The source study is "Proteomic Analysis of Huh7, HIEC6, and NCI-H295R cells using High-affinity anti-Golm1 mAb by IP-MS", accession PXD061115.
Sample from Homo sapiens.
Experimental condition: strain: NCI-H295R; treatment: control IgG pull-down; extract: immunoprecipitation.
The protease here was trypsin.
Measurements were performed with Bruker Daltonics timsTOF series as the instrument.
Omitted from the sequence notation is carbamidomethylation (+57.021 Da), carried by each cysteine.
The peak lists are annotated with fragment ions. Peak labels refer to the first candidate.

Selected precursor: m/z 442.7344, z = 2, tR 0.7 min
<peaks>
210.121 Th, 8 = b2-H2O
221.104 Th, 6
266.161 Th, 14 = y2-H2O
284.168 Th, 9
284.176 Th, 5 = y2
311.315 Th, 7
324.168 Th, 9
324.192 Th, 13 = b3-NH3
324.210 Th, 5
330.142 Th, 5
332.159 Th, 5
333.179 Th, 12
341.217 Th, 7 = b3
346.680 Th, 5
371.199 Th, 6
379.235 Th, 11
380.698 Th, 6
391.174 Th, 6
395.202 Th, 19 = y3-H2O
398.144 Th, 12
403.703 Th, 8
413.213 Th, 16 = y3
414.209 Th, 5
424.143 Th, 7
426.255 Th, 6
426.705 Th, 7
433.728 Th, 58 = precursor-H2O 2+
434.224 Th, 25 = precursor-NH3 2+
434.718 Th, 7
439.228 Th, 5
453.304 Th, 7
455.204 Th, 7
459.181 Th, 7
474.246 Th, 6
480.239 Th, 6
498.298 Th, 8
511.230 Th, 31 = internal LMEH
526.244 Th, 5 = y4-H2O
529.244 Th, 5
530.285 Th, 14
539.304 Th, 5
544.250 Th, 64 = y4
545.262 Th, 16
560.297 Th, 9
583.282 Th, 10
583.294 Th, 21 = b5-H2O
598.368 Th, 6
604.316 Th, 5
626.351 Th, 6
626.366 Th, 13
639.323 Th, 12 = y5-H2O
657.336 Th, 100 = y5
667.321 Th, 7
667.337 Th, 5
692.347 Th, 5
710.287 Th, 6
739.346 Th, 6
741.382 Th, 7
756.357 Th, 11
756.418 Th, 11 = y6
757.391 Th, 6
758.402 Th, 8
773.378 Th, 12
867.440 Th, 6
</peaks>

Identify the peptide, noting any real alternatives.
QVLMEHK
Assignment confidence: secure
Alternatives: none

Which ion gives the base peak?
m/z: 657.336 | Ion: y5 | Description: the last 5 residues (LMEHK), charge 1+

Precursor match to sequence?
The deviation from the calculated m/z of 442.7366 is -4.9 ppm.